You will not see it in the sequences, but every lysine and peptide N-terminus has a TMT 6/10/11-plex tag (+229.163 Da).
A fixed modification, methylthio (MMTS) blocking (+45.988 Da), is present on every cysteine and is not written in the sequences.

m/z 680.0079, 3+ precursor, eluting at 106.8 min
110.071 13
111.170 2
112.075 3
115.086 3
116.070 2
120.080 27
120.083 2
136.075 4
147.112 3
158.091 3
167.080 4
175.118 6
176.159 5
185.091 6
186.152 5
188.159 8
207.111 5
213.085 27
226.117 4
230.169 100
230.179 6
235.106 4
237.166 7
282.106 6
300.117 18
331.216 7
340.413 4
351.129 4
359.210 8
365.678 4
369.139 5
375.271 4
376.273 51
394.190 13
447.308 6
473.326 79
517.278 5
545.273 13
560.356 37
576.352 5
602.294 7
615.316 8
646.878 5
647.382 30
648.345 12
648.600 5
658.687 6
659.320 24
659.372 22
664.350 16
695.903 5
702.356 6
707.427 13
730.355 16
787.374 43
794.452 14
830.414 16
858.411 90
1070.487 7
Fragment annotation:
ion	m/z
y1 +K	376.273
y2 +P	473.326
y2^2	237.166
y3 +S	560.356
y4 +F	707.427
y5 +S	794.452
b1 +E	359.210
b3 +GE	545.273
b4 +G	602.294
b5 +G	659.320
b6 +A	730.355
b7 +G	787.374
b8 +A	858.411
b10 +PD	1070.487
a1	331.216
a3	517.278
a6	702.356
a8	830.414
internal SP-18	167.080
internal SP	185.091
internal SF-28	207.111
internal PD	213.085
internal GAP	226.117
internal SF	235.106
internal PDS-18	282.106
internal PDS	300.117
imm. F	120.080
intact tag	230.169
Putative IDs:
1. EGEGGAGAPDSSSFSPK (prob. 0.99)
Modifications: only the fixed ones | Calculated monoisotopic mass: 2037.0057 Da | Share of listed intensity explained: 75% | Cleavages seen: 13 of 16 | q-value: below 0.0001 | Precursor neutral mass: 2037.002 Da

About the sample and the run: Species in the dataset: Mus musculus and Rattus norvegicus. Enzyme used for proteolysis: trypsin. Recorded on Q Exactive HF.